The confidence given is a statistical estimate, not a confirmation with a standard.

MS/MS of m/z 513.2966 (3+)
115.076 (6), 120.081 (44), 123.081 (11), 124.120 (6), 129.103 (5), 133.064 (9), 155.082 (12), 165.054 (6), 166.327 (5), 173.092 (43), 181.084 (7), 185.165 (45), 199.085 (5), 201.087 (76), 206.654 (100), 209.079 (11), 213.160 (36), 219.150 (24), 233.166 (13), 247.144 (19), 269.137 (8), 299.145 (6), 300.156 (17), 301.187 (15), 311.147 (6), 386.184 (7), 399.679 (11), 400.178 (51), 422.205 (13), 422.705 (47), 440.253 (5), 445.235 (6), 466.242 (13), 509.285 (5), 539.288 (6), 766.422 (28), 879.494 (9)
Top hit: AEVIVFIGGLHTPGK (prob. 90%)
Elemental formula: C72H116N18O19; Theoretical neutral mass: 1536.8664 Da; Precursor error: +1.0 ppm; Explained intensity: 34%; Bond coverage: 6 of 14; Protein match: Oxidative cyclase (PF0041, Q8U4N9); Position in protein: 79-93; Species: Pyrococcus furiosus; Observed mass: 1536.868 Da; Order taken from the database: A1-E2, I4-F6, G8-L10, H11-T12, P13-K15
Ions assigned:
y3: 301.19
y5: 539.29
y8: 766.42
y9: 879.49
y9^2: 440.25
b2: 201.09
b3: 300.16
y1-H2O: 129.10
a2: 173.09
immonium F: 120.08

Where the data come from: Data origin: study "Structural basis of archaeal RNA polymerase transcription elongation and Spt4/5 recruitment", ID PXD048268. Material from Pyrococcus furiosus was analysed. The sample: strain: HisOnly; material: His-tag affinity eluate from cell lysate; genotype: plasmid expressing 6xHis-tag only; treatment: pulldown bait: His-tag only (control); time: 12 hours growth; medium: half-strength SME with yeast extract, peptone, pyruvate; setting: 95 °C, anaerobic. Protease used: trypsin. Instrument used: Q Exactive HF.